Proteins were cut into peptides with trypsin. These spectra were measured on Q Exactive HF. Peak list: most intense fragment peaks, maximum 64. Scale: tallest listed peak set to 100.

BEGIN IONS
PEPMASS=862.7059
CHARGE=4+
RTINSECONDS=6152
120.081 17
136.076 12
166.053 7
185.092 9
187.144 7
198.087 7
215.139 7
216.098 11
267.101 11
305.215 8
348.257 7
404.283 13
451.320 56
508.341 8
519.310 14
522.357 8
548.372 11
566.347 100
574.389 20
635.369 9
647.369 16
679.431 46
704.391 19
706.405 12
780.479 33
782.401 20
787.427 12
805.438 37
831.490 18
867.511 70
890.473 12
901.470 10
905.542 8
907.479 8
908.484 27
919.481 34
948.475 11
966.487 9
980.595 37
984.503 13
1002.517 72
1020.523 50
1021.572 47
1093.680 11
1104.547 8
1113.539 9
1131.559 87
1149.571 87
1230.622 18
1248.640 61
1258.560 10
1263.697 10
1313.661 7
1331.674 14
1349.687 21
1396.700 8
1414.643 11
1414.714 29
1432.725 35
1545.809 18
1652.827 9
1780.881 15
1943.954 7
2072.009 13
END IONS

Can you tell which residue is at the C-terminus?
Lysine, written K.

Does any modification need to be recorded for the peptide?
Yes, the peptide carries a TMTpro tag on the N-terminus, carbamidomethylation on C16 and a TMTpro tag on K26.

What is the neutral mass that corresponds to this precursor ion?
3446.794 Da [(m/z − 1.00728) × 4].

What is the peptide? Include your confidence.
[TMTpro]-VDQGTNTEVTTLVESC[Carbamidomethyl]TNTLLSTLDK[TMTpro]
Assignment confidence: high
Other possibilities: none close

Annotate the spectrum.
- 451.320: y1
- 566.347: y2
- 679.431: y3
- 780.479: y4
- 867.511: y5
- 980.595: y6
- 1093.680: y7
- 404.283: b1
- 519.310: b2
- 647.369: b3
- 704.391: b4
- 805.438: b5
- 919.481: b6
- 1020.523: b7
- 1149.571: b8
- 1248.640: b9
- 1349.687: b10
- 787.427: b5-18
- 901.470: b6-18
- 1002.517: b7-18
- 1131.559: b8-18
- 1230.622: b9-18
- 1331.674: b10-18
- 1432.725: b11-18
- 1545.809: b12-18
- 187.144: int(TL-28)
- 198.087: int(TN-18)
- 215.139: int(TL)
- 216.098: int(TN)
- 305.215: tag ion

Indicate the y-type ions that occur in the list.
y1, y2, y3, y4, y5, y6 and y7.